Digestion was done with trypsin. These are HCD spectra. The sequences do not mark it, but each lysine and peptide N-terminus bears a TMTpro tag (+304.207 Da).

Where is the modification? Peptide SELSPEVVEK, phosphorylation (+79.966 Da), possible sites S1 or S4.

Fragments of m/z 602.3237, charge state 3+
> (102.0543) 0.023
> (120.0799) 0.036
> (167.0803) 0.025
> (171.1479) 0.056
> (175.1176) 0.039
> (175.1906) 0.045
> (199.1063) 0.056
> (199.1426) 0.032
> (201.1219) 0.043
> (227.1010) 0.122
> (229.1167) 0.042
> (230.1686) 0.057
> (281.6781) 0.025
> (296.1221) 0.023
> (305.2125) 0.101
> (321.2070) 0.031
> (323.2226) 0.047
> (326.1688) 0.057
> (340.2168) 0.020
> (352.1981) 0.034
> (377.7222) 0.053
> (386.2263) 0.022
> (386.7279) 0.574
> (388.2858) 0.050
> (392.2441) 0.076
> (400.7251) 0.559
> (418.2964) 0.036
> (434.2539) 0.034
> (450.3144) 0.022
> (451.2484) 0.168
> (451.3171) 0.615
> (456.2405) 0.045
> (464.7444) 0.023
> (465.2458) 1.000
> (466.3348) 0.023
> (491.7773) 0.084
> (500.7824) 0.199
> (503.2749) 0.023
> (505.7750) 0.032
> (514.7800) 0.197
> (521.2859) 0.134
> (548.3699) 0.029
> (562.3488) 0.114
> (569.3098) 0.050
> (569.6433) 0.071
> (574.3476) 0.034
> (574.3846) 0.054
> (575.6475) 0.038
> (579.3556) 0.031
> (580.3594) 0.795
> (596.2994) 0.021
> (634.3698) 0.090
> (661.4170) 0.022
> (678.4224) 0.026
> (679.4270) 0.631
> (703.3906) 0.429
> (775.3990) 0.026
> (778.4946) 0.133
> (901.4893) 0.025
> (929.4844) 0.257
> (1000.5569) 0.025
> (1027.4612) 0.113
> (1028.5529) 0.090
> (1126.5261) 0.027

b1 at 392.2441, b2 at 521.2859 and b3 at 634.3698: consistent with S4, not with S1. site: S4 | peptide: SELS(+79.97)PEVVEK.

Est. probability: 0.99
Explained peaks: 102.0543 (E immonium); 171.1479 (internal VV-CO); 199.1063 (internal PE-CO); 199.1426 (internal VV); 201.1219 (internal EV-CO); 227.1010 (internal PE); 229.1167 (internal EV); 281.6781 (y2-H2O^2+); 305.2125 (cleaved tag); 326.1688 (internal PEV); 340.2168 (y3^2+); 392.2441 (b1); 451.3171 (y1); 503.2749 (b2-H2O); 521.2859 (b2); 562.3488 (y2-H2O); 580.3594 (y2); 634.3698 (b3); 661.4170 (y3-H2O); 679.4270 (y3); 703.3906 (b4-H3PO4); 778.4946 (y4); 929.4844 (b6-H3PO4); 1027.4612 (b6); 1028.5529 (b7-H3PO4); 1126.5261 (b7)